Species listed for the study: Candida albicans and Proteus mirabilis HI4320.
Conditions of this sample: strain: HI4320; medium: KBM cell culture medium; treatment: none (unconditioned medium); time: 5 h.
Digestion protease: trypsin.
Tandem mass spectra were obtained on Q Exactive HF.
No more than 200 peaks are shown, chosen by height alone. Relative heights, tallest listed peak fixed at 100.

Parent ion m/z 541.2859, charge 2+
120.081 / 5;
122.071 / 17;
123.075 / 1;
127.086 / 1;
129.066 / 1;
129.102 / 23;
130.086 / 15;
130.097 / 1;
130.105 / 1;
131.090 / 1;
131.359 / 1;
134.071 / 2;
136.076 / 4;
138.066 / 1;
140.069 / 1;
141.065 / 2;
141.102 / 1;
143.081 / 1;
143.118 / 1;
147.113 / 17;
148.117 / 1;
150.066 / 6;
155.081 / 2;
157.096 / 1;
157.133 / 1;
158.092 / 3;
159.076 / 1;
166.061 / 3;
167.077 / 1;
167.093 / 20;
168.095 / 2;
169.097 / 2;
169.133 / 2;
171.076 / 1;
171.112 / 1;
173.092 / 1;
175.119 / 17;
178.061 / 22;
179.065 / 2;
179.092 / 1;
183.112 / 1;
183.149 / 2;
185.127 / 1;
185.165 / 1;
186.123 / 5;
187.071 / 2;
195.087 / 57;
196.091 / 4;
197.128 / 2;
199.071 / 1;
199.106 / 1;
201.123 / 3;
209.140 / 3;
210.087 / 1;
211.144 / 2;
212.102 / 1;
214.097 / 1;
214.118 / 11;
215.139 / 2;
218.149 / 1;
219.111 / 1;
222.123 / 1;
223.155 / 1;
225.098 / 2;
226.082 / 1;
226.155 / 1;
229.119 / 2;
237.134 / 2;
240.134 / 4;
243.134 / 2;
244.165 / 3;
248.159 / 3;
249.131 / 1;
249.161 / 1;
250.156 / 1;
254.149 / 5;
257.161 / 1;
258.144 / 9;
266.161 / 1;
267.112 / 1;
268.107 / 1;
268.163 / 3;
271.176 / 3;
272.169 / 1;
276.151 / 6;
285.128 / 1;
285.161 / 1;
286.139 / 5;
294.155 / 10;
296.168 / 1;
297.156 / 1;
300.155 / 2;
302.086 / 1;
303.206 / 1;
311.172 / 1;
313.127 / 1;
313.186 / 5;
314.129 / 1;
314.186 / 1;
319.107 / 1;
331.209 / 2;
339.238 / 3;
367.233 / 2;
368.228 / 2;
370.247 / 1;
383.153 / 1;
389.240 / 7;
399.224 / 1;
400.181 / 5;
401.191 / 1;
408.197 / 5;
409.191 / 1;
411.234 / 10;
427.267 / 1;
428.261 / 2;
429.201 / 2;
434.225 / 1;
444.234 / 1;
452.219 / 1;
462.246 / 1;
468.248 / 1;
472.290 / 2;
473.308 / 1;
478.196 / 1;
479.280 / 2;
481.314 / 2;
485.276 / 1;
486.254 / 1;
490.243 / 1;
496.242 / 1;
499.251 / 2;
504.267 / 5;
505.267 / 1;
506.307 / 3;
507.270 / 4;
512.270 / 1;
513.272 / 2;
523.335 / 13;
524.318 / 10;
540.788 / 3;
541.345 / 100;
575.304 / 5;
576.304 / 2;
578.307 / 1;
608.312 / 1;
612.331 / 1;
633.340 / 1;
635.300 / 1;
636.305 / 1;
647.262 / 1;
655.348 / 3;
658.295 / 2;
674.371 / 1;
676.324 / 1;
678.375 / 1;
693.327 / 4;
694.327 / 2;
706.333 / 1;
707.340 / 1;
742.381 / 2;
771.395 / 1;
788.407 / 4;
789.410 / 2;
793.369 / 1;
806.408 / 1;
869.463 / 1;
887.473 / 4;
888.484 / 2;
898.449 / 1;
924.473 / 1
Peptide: GHVNVADLEK
Certainty: 99%
PTMs: none | Theoretical neutral mass: 1080.5564 Da | Intensity explained: 38% | Cleavages seen: 8 of 9 | Protein: Exported protein (PMI3391, B4F292) | Residues: 838-847 | Protein's organism: Proteus mirabilis | Neutral mass: 1080.557 Da | Order taken from the database: G1-H2
Matched peaks: 129.102 y1-H2O; 130.086 y1-NH3; 130.105 y1-H2O M+1; 131.090 y1-NH3 M+1; 147.113 y1; 148.117 y1 M+1; 167.093 a2; 168.095 a2 M+1; 195.087 b2; 196.091 b2 M+1; 258.144 y2-H2O; 266.161 a3; 276.151 y2; 286.139 int VAD; 294.155 b3; 300.155 int ADL; 313.186 int VNV; 314.186 int VNV M+1; 389.240 y3; 399.224 int VADL; 400.181 int NVAD; 408.197 b4; 486.254 y4-H2O; 490.243 b5-NH3; 504.267 y4; 505.267 y4 M+1; 507.270 b5; 575.304 y5; 576.304 y5 M+1; 578.307 b6; 674.371 y6; 693.327 b7; 694.327 b7 M+1; 771.395 y7-NH3; 788.407 y7; 789.410 y7 M+1; 806.408 b8; 869.463 y8-H2O; 887.473 y8; 888.484 y8 M+1